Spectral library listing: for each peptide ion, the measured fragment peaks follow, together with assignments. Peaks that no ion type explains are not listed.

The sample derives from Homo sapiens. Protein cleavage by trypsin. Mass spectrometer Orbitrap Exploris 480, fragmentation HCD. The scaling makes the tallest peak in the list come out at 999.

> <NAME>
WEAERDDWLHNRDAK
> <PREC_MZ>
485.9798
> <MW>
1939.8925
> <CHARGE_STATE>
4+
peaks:
1. 902.3616; I=185 [b(7)]
2. 740.3780; I=402 [y(6)]
3. 723.3589; I=75 [y(6)-NH3]
4. 603.3224; I=329 [y(5)]
5. 585.6122; I=306 [y(14)^3+]
6. 542.5971; I=178 [y(13)^3+]
7. 520.2765; I=84 [y(8)^2+]
8. 370.6925; I=271 [y(6)^2+]
9. 361.6880; I=74 [y(6)-H2O^2+]
10. 218.1503; I=489 [y(2)]
11. 201.1245; I=74 [y(2)-NH3]
12. 159.0919; I=999 [imm W]
13. 147.1129; I=316 [y(1)]
14. 130.0862; I=214 [y(1)-NH3]
15. 129.1024; I=897 [y(1)-H2O]
END
Probability: 99%

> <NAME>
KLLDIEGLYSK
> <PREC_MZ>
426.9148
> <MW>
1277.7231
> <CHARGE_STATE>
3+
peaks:
1. 696.3550; I=206 [y(6)]
2. 678.3465; I=198 [y(6)-H2O]
3. 583.3813; I=445 [b(5)]
4. 567.3137; I=620 [y(5)]
5. 565.3723; I=65 [b(5)-H2O]
6. 555.3865; I=144 [a(5)]
7. 510.2906; I=81 [y(4)]
8. 470.2964; I=778 [b(4)]
9. 453.2723; I=100 [b(4)-NH3]
10. 452.2844; I=138 [b(4)-H2O]
11. 442.3027; I=80 [a(4)]
12. 397.2070; I=608 [y(3)]
13. 355.2697; I=154 [b(3)]
14. 342.2034; I=105 [int. LLD]
15. 337.2596; I=77 [b(3)-H2O]
16. 334.1782; I=78 [int. GLY]
17. 300.1553; I=108 [int. IEG]
18. 251.1020; I=98 [int. YS]
19. 242.1865; I=74 [b(2)]
20. 234.1449; I=760 [y(2)]
21. 229.1188; I=84 [int. LD]
22. 224.1755; I=73 [b(2)-H2O]
23. 216.1337; I=150 [y(2)-H2O]
24. 214.1911; I=69 [a(2)]
25. 201.1234; I=197 [int. LD-CO]
26. 199.1081; I=122 [y(3)^2+]
27. 147.1127; I=361 [y(1)]
28. 136.0757; I=999 [imm Y]
29. 130.0866; I=127 [y(1)-NH3]
30. 129.1023; I=563 [y(1)-H2O]
END
Probability: 99%